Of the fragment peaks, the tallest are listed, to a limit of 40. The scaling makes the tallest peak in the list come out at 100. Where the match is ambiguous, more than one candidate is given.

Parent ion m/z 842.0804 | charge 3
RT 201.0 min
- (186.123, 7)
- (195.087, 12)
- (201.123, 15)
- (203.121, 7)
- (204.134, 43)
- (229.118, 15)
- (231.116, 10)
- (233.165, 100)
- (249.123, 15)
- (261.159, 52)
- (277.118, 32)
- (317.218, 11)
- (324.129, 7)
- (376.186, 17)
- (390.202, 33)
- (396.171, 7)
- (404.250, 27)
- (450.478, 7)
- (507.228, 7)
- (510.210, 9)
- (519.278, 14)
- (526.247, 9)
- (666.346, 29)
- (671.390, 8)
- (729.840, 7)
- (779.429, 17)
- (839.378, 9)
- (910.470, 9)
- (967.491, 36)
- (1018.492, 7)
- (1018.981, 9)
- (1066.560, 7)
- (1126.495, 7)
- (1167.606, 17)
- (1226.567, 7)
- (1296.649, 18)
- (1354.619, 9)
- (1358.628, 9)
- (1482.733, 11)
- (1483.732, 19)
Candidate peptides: {"IFEVMVEGHWETVGMLFDSLGK": "99%"}
Monoisotopic mass: 2523.2178 Da
Precursor error: +0.6 ppm
Bonds covered: 15 of 21
Taxon: Chlorobaculum tepidum
Neutral mass: 2523.219 Da
Stretches of unproven order: I1-F2, M5-H9, G21-K22
Peak labels: {"204.13": "y2", "317.22": "y3", "404.25": "y4", "519.28": "y5", "666.35": "y6", "779.43": "y7", "910.47": "y8", "967.49": "y9", "1066.56": "y10", "1167.61": "y11", "1296.65": "y12", "1482.73": "y13", "1018.49": "y18++", "261.16": "b2", "390.20": "b3", "729.84": "b12++", "186.12": "y2-H2O", "233.17": "a2", "195.09": "int(GH)", "201.12": "int(TV)", "203.12": "int(VM-CO)", "229.12": "int(EV)", "231.12": "int(VM)", "249.12": "int(FE-CO)", "277.12": "int(FE)", "324.13": "int(EGH)", "376.19": "int(FEV)", "507.23": "int(FEVM)", "510.21": "int(EGHW)", "1483.73": "y13 isotope"}

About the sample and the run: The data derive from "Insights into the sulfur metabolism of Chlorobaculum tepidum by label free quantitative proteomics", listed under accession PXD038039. The sample originates from Chlorobaculum tepidum TLS. Sample conditions: material: whole cell lysate; time: 40 hours post incubation. Digest: trypsin. Fragmented by HCD.